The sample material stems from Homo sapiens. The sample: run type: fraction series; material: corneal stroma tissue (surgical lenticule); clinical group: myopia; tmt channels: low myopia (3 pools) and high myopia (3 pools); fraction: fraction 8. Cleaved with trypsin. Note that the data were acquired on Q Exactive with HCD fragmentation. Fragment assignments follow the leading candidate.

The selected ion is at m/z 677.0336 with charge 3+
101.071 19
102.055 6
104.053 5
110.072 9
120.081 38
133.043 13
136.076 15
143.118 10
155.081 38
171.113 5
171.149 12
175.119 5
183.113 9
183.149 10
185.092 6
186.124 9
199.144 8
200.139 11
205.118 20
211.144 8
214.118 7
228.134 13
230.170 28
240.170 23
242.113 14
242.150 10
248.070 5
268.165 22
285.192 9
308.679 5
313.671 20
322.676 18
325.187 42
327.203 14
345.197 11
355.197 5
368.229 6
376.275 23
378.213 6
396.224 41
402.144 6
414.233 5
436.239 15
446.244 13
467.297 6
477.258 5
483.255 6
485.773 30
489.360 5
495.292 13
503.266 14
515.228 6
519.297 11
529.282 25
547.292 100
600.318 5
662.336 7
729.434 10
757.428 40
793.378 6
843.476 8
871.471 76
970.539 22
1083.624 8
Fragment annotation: {"y2+": 205.12, "b1+": 345.20, "b2+": 446.24, "b3+": 547.29, "b5+": 757.43, "b6+": 871.47, "b7+": 970.54, "b8+": 1083.62, "y4-H2O+": 414.23, "b3-H2O+": 529.28, "a3+": 519.30, "a5+": 729.43, "a6+": 843.48, "int(SPG)": 242.11, "int(PGI)": 268.17, "int(PLN)": 325.19, "int(LNV)": 327.20, "int(SPGI)": 355.20, "int(PGIQ)": 396.22, "int(C[+57.0215]SPG)": 402.14, "int(PGIQV)": 495.29, "imm. Q": 101.07, "imm. C(cam)": 133.04, "tag ion": 230.17}
Best candidate: [+229.1629]-DTTPLNVLC[+57.0215]SPGIQVVS [0.99]
Modifications: a TMT 6/10/11-plex tag on the N-terminus and carbamidomethylation on C9
Chemical formula: C85[13C]4H150N21[15N]O29S
Calculated mass: 2028.0764 Da
Mass error: +1.2 ppm
Explained intensity: 55%
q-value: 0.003
Protein's organism: Homo sapiens
Measured neutral mass: 2028.079 Da
Cleavage: one end was not made by the enzyme
Order taken from the database: P4-L5, C9-V15, V16-S17